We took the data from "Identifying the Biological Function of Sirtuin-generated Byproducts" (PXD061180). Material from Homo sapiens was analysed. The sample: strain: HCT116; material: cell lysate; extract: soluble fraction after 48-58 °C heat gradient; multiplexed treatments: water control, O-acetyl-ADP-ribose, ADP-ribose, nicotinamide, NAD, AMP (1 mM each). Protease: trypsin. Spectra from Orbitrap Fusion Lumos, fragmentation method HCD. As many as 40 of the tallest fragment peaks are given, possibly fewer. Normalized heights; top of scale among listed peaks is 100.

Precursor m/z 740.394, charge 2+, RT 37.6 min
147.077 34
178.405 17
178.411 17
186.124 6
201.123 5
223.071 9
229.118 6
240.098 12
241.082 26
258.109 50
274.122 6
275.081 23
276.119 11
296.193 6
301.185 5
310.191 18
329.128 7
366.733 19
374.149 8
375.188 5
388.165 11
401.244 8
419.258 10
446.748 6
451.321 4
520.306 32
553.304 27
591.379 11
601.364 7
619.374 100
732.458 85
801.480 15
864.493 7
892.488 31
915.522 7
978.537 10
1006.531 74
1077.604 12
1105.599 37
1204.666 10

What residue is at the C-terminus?
Glutamine, i.e. Q.

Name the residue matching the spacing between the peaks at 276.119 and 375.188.
The step is 99.069; valine (V) has residue mass 99.068 and matches it.

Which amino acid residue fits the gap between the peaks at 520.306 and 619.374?
The step is 99.068; valine (V) has residue mass 99.068 and matches it.

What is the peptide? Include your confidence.
[TMTpro]-NTVLC[Carbamidomethyl]NVVEQ
Confidence: 99%

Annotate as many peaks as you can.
[(147.077, "y1"), (201.123, "int(TV)"), (229.118, "int(VE)"), (258.109, "y2-H2O"), (274.122, "int(LC[Carbamidomethyl])"), (275.081, "int(C[Carbamidomethyl]N)"), (276.119, "y2"), (374.149, "int(C[Carbamidomethyl]NV)"), (375.188, "y3"), (388.165, "int(LC[Carbamidomethyl]N)"), (419.258, "b1"), (520.306, "b2"), (591.379, "a3"), (601.364, "b3-H2O"), (619.374, "b3"), (732.458, "b4"), (864.493, "a5"), (892.488, "b5"), (978.537, "a6"), (1006.531, "b6"), (1077.604, "a7"), (1105.599, "b7"), (1204.666, "b8")]

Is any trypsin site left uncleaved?
No missed sites.

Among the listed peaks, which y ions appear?
y1, y2 and y3.

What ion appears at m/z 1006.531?
Ion: b6. m/z: 1006.531. Corresponds to the first 6 residues (NTVLCN), charge 1+.

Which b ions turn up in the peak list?
b1, b2, b3, b4, b5, b6, b7 and b8.